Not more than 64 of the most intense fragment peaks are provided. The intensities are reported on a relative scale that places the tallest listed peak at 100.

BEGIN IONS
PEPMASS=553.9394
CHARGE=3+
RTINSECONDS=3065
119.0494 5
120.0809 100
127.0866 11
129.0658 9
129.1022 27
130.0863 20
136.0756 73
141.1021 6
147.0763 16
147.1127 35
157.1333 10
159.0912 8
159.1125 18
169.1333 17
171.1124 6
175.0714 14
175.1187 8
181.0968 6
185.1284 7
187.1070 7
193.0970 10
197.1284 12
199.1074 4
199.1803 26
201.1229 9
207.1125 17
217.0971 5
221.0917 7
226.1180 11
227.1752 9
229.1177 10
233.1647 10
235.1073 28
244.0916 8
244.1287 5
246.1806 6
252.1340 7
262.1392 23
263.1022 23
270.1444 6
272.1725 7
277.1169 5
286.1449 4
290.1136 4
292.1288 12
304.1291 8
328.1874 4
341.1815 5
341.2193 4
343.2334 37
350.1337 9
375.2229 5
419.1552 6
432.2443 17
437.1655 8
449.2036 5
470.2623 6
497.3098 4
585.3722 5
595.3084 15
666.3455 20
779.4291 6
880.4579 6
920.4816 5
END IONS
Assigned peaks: none
Shortlist: not identified

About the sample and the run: The digest was prepared with trypsin. Fragmented using HCD.